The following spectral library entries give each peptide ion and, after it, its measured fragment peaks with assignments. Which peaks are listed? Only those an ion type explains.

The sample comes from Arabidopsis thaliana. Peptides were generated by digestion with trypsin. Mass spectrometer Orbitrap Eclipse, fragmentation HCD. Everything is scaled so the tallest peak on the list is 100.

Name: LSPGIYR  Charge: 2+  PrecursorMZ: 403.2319
86.096 90 imm L/I
136.075 83 imm Y
155.081 16 PG internal
158.091 7 y1-NH3
173.128 41 a2
175.119 29 y1
201.123 16 b2
268.165 6 PGI internal
303.173 100 y5 2+
338.182 20 y2
451.265 17 y3
508.287 99 y4
605.341 80 y5
692.376 10 y6
Confidence: 0.98

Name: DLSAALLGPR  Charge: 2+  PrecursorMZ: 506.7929
86.096 34 imm L/I
201.124 100 a2
211.108 13 b2-H2O
229.118 23 b2
329.193 24 y3
442.277 19 y4
555.360 18 y5
626.398 31 y6
697.434 20 y7
784.466 75 y8
Confidence: 0.99